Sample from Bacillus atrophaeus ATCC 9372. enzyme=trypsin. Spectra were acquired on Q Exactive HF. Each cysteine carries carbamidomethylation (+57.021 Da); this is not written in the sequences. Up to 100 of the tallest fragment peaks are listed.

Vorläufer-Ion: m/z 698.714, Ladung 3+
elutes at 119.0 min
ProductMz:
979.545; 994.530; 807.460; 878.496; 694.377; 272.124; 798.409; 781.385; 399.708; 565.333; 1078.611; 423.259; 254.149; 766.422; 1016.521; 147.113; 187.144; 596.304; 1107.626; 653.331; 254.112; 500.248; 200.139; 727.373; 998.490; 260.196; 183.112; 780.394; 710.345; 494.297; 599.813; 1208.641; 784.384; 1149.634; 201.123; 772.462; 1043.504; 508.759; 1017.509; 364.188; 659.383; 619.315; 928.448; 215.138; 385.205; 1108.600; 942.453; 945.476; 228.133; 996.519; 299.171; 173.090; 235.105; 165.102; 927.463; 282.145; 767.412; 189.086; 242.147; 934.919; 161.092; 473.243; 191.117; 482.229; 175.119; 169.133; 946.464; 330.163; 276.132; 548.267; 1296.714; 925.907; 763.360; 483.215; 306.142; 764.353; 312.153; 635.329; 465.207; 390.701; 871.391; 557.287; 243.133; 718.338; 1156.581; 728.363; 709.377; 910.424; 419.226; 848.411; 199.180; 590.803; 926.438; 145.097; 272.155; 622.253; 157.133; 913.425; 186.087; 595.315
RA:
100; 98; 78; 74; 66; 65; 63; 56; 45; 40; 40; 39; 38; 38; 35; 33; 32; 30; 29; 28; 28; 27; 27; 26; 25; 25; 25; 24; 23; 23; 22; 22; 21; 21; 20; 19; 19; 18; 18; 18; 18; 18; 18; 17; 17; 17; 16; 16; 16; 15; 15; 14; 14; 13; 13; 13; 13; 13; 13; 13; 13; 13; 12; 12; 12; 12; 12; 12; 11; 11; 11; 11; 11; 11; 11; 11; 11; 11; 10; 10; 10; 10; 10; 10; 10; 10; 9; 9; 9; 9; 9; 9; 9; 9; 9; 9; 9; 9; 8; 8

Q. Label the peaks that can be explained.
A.
- y(1) +K, 147.11
- y(2) +L, 260.20
- y(3) +Y, 423.26
- y(4) +A, 494.30
- y(5) +A, 565.33
- y(6) +E, 694.38
- y(7) +I, 807.46
- y(8) +A, 878.50
- y(9) +T, 979.55
- y(10) +V, 1078.61
- y(12) +FA, 1296.71
- b(2) +QG, 186.09
- b(3) +I, 299.17
- b(5) +SN, 500.25
- b(7) +LN, 727.37
- b(8) +A, 798.41
- b(9) +F, 945.48
- b(10) +A, 1016.52
- b(3)-NH3, 282.15
- b(5)-NH3, 483.22
- b(6)-H2O, 595.32
- b(6)-NH3, 596.30
- b(7)-NH3, 710.35
- b(8)-H2O, 780.39
- b(8)-NH3, 781.39
- b(9)-H2O, 927.46
- b(9)-NH3, 928.45
- internal-TA-CO, 145.10
- internal-TA, 173.09
- internal-IS-H2O, 183.11
- internal-NL-CO, 200.14
- internal-IS, 201.12
- internal-IE-CO, 215.14
- internal-NL, 228.13
- internal-AY, 235.11
- internal-IE, 243.13
- internal-EAA-H2O, 254.11
- internal-EAA, 272.12
- internal-AAY, 306.14
- internal-AIEA, 385.21
- internal-FAVT, 419.23

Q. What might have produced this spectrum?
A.
  QGISNLNAFAVTAIEAAYLK 0.99

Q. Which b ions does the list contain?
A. b2, b3, b5, b7, b8, b9 and b10.

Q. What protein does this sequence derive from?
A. cysteine-S-conjugate beta-lyase (BATR1942_13565, A0ABN3ZDB3), residues 264 to 283.